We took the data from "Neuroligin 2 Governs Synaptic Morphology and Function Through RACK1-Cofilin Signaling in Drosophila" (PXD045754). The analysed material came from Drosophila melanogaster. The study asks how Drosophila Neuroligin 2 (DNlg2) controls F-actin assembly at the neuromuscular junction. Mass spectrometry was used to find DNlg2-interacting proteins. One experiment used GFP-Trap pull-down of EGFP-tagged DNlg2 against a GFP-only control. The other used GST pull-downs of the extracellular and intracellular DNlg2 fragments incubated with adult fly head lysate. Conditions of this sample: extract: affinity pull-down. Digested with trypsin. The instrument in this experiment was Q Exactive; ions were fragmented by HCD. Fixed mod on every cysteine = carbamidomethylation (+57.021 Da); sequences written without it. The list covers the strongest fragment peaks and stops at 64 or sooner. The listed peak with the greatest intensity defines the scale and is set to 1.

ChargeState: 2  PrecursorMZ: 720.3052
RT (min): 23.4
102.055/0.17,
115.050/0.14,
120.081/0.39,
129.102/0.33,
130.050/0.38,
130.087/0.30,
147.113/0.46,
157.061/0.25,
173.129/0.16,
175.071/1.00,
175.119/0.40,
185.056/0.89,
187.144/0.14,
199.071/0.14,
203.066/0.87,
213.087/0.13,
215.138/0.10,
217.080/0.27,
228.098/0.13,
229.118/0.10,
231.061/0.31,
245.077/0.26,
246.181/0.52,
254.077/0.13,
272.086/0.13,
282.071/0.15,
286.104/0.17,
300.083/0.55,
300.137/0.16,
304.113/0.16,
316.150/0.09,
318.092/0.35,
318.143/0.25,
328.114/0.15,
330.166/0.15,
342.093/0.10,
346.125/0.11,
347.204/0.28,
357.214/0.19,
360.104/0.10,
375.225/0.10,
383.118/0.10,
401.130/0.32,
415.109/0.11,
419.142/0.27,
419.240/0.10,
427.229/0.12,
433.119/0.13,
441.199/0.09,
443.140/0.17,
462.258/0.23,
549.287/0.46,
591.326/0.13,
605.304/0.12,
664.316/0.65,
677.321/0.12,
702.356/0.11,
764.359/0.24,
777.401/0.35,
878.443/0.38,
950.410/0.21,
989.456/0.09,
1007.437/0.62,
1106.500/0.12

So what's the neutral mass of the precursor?
1438.596 Da, obtained as 2 × (m/z − 1.00728).

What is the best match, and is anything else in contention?
  DSDDETIDSSEVK (0.99)

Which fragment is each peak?
immonium E: 102.055
y1-H2O: 129.102
y1-NH3: 130.087
y1: 147.113
a2: 175.071
b2-H2O: 185.056
int TI-CO: 187.144
b2: 203.066
int TI: 215.138
int ID: 229.118
int DD: 231.061
int DE: 245.077
y2: 246.181
int SSE-H2O: 286.104
b3-H2O: 300.083
int SSE: 304.113
int IDS: 316.150
b3: 318.092
int DET-H2O: 328.114
int TID: 330.166
int DDE-H2O: 342.093
int DET: 346.125
y3-H2O: 357.214
int DDE: 360.104
y3: 375.225
b4-H2O: 415.109
int DSSE: 419.142
b4: 433.119
y4: 462.258
y5: 549.287
y6: 664.316
y7: 777.401
y8: 878.443

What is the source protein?
Snustorr, isoform A (snu, Q9VAU1), residues 539 to 551.